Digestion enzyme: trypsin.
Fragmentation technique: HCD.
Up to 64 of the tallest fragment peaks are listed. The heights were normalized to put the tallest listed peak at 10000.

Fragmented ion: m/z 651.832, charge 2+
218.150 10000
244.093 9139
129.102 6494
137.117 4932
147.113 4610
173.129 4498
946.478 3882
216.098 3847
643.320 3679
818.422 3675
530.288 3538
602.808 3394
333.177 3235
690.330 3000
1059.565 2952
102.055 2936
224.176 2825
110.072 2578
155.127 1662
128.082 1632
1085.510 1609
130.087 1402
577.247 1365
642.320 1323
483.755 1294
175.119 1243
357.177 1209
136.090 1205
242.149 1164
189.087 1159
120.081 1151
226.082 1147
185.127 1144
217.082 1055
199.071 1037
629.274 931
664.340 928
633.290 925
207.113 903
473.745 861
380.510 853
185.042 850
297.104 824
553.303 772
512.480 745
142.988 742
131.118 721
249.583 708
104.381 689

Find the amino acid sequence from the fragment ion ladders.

Neutral mass 1301.649 Da (precursor m/z 651.832, 2+).

y series, read from the C-terminus, starting from water plus a proton (19.018):
y1 147.113: +128.095 = K
y2 218.150: +71.037 = A
y3 333.177: +115.027 = D
y5 577.247: +244.070 = a mass that would fit D + E, or M(+15.99) + P
y6 690.330: +113.083 = L/I
y7 818.422: +128.092 = K
y8 946.478: +128.056 = Q
y9 1059.565: +113.087 = L/I
From the last y ion to the intact peptide (MH+): 243.09 = a mass that would fit D + Q, or E + N, or G + W

The b-ion series, read from the N-terminus, with a start of 1.007 (one proton):
b2 244.093: +243.086 = a mass that would fit D + Q, or E + N, or G + W
b3 357.177: +113.084 = L/I
b? 1085.510: +728.333 = a gap that this step does not resolve
Last b ion to whole peptide (MH+, less water): 199.14 = a mass that would fit A + K

Together the steps give [gap 243.086]LQKL[gap 244.070]DAK, with each open stretch written as its mass. Read L as L or I.

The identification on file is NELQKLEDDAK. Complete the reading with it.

NE accounts for the 243.086 gap (calc. 243.086).
ED accounts for the 244.070 gap (calc. 244.070).
Calculated mass 1301.646 Da; observed 1301.649 Da.

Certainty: 99%
Fragment annotation: 147.113 y1 | 218.150 y2 | 333.177 y3 | 577.247 y5 | 690.330 y6 | 818.422 y7 | 946.478 y8 | 473.745 y8(2+) | 1059.565 y9 | 530.288 y9(2+) | 244.093 b2 | 357.177 b3 | 1085.510 b9 | 129.102 y1-H2O | 130.087 y1-NH3 | 226.082 b2-H2O | 216.098 a2 | 643.320 p-NH3(2+) | 242.149 int. LQ | 102.055 immonium E